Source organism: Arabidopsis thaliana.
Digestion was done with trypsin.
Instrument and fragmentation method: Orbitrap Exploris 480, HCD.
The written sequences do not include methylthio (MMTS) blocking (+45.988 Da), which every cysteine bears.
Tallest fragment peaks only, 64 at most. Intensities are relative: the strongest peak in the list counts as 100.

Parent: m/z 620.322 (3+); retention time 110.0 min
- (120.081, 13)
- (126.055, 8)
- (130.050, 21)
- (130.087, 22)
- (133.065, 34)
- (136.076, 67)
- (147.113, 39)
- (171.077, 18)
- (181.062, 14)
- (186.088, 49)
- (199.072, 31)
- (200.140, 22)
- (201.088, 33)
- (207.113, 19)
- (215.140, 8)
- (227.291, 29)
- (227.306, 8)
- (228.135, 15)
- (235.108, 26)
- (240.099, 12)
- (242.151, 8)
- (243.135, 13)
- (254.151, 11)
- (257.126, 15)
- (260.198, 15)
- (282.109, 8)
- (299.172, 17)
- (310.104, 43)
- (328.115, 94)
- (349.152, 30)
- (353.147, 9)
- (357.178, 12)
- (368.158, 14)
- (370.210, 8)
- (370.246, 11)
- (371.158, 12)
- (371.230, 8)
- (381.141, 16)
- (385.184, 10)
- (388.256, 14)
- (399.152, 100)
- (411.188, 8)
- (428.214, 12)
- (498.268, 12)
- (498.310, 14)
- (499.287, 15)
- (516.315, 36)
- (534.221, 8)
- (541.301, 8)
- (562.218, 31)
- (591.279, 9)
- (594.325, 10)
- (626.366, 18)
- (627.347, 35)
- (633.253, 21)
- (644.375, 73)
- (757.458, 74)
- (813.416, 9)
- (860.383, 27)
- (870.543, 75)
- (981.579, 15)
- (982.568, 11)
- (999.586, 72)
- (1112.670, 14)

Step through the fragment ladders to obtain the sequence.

The precursor at m/z 620.322 with charge 3+ has a neutral mass of 1857.944 Da.

With water plus a proton (19.018) as the starting point, the y ladder from the C-terminus reads:
y1 147.113: +128.095 = K
y2 260.198: +113.085 = L/I
y3 388.256: +128.058 = Q
y4 516.315: +128.059 = Q
y5 644.375: +128.060 = Q
y6 757.458: +113.083 = L/I
y7 870.543: +113.085 = L/I
y8 999.586: +129.043 = E
y9 1112.670: +113.084 = L/I
Between the last y ion and the whole peptide (MH+): 746.28 = an unassigned stretch

From a start of one proton (1.007), the b ions read from the N-terminal end:
b ion 199.072: +198.065 = an unassigned stretch
b ion 328.115: +129.043 = E
b ion 399.152: +71.037 = A
b ion 562.218: +163.066 = Y
b ion 633.253: +71.035 = A
b ion 860.383: +227.130 = possibly A + R, or L/I + N, or Q + V (order not shown)

From b 633.253, y 1112.670 and the neutral mass: 114.04 = N

Putting the steps together: <gap 198.065>EAYANLELLQQQLK. This is not a full sequence. L stands for leucine or isoleucine, which have the same mass.

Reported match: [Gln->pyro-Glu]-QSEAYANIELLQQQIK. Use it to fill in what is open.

- [Gln->pyro-Glu]-QS: calculated 198.064, observed 198.065
Total: 1857.947 Da calculated, 1857.944 Da from the precursor.

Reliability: very high, 99%
What each peak is:
b(4): 399.152
b(3): 328.115
y(7): 870.543
y(6): 757.458
y(5): 644.375
y(8): 999.586
immonium Y: 136.076
internal AN: 186.088
b(3)-H2O: 310.104
y(1): 147.113
y(4): 516.315
y(5)-NH3: 627.347
internal EA: 201.088
b(5): 562.218
b(2): 199.072
internal YAN: 349.152
b(8): 860.383
internal AY: 235.108
y(1)-NH3: 130.087
internal NI-CO: 200.140
b(6): 633.253
internal AY-CO: 207.113
a(2): 171.077
internal ANI: 299.172
b(4)-H2O: 381.141
y(4)-NH3: 499.287
internal QQ: 257.126
y(2): 260.198
internal NI: 228.135
y(8)-H2O: 981.579
b(2)-H2O: 181.062
y(9): 1112.670
y(3): 388.256
internal IE: 243.135
internal ANIE: 428.214
a(4): 371.158
internal LQQQ: 498.268
internal NIE: 357.178
y(8)-NH3: 982.568
y(3)-H2O: 370.246
internal QQQ: 385.184
internal IE-CO: 215.140
internal LQ: 242.151
internal LQQ: 370.210
a(5): 534.221
y(3)-NH3: 371.230